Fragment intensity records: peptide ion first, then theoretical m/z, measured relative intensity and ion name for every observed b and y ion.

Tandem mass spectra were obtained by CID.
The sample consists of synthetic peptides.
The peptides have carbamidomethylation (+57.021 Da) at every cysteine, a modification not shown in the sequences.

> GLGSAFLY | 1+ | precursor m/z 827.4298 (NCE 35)
  386.203 (rel. 5) b5
  442.234 (rel. 7) y3
  513.271 (rel. 2) y4
  533.272 (rel. 26) b6
  600.303 (rel. 11) y5
  646.356 (rel. 100) b7
  657.324 (rel. 8) y6

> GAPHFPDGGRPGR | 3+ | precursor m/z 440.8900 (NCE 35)
  300.172 (rel. 100) y6++
  329.193 (rel. 3) y3
  363.178 (rel. 5) b4
  406.212 (rel. 15) y8++
  479.746 (rel. 49) y9++
  510.246 (rel. 8) b5
  548.276 (rel. 31) y10++
  596.802 (rel. 15) y11++
  722.326 (rel. 18) b7

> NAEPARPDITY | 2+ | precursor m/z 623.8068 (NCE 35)
  182.081 (rel. 5) y1
  186.087 (rel. 9) b2
  283.129 (rel. 16) y2
  315.130 (rel. 30) b3
  382.701 (rel. 1) y6++
  396.213 (rel. 2) y3
  412.183 (rel. 1) b4
  466.745 (rel. 6) y8++
  483.220 (rel. 5) b5
  511.240 (rel. 3) y4
  531.267 (rel. 9) y9++
  533.270 (rel. 65) b10++
  566.785 (rel. 3) y10++
  608.293 (rel. 15) y5
  639.321 (rel. 15) b6
  764.394 (rel. 5) y6
  835.431 (rel. 2) y7
  851.401 (rel. 2) b8
  932.484 (rel. 100) y8
  964.485 (rel. 26) b9
  1061.526 (rel. 11) y9
  1065.532 (rel. 12) b10

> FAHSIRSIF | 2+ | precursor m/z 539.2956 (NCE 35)
  166.086 (rel. 16) y1
  279.170 (rel. 7) y2
  356.172 (rel. 13) b3
  356.698 (rel. 5) b6++
  400.214 (rel. 22) b7++
  430.243 (rel. 100) y7++
  443.204 (rel. 44) b4
  456.756 (rel. 53) b8++
  465.761 (rel. 16) y8++
  522.303 (rel. 20) y4
  556.288 (rel. 5) b5
  635.388 (rel. 11) y5
  712.389 (rel. 4) b6
  722.420 (rel. 25) y6
  799.421 (rel. 4) b7
  859.478 (rel. 4) y7
  912.505 (rel. 15) b8
  930.516 (rel. 4) y8

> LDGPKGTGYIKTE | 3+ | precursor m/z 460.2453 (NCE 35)
  229.118 (rel. 18) b2
  245.647 (rel. 7) y4++
  249.108 (rel. 4) y2
  286.140 (rel. 3) b3
  327.179 (rel. 11) y5++
  335.182 (rel. 2) b7++
  355.690 (rel. 6) y6++
  363.693 (rel. 4) b8++
  377.203 (rel. 15) y3
  406.213 (rel. 2) y7++
  445.224 (rel. 48) b9++
  490.287 (rel. 39) y4
  498.772 (rel. 3) y9++
  501.766 (rel. 6) b10++
  511.287 (rel. 5) b5
  547.298 (rel. 12) y10++
  565.814 (rel. 6) b11++
  568.309 (rel. 3) b6
  575.809 (rel. 100) y11++
  616.338 (rel. 6) b12++
  633.322 (rel. 33) y12++
  653.350 (rel. 6) y5
  669.357 (rel. 4) b7
  710.372 (rel. 5) y6
  726.378 (rel. 10) b8
  889.441 (rel. 5) b9

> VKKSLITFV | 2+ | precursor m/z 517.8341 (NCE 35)
  222.152 (rel. 2) b4++
  228.171 (rel. 14) b2
  265.155 (rel. 33) y2
  335.237 (rel. 2) b6++
  356.266 (rel. 5) b3
  366.202 (rel. 15) y3
  385.760 (rel. 5) b7++
  443.298 (rel. 7) b4
  459.295 (rel. 100) b8++
  468.300 (rel. 38) y8++
  479.286 (rel. 8) y4
  556.382 (rel. 12) b5
  592.370 (rel. 1) y5
  669.466 (rel. 64) b6
  679.403 (rel. 1) y6
  770.513 (rel. 37) b7
  807.497 (rel. 44) y7
  917.582 (rel. 9) b8
  935.592 (rel. 4) y8

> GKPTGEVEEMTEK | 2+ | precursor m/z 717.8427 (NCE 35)
  377.203 (rel. 2) y3
  441.246 (rel. 3) b5
  508.244 (rel. 4) y4
  570.288 (rel. 2) b6
  625.284 (rel. 100) y11++
  637.286 (rel. 4) y5
  669.357 (rel. 3) b7
  689.332 (rel. 2) y12++
  766.329 (rel. 6) y6
  798.399 (rel. 2) b8
  865.397 (rel. 7) y7
  927.442 (rel. 2) b9
  994.440 (rel. 3) y8
  1051.461 (rel. 11) y9
  1058.482 (rel. 2) b10
  1152.509 (rel. 5) y10
  1159.530 (rel. 1) b11
  1249.562 (rel. 45) y11
  1288.573 (rel. 3) b12

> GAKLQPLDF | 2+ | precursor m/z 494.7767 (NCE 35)
  166.086 (rel. 25) y1
  257.161 (rel. 12) b3
  281.113 (rel. 93) y2
  298.182 (rel. 3) b6++
  354.724 (rel. 7) b7++
  370.245 (rel. 48) b4
  394.197 (rel. 13) y3
  412.237 (rel. 57) b8++
  430.747 (rel. 7) y7++
  466.266 (rel. 18) y8++
  498.303 (rel. 4) b5
  595.356 (rel. 4) b6
  619.309 (rel. 30) y5
  708.440 (rel. 100) b7
  732.393 (rel. 20) y6
  823.467 (rel. 84) b8
  860.488 (rel. 12) y7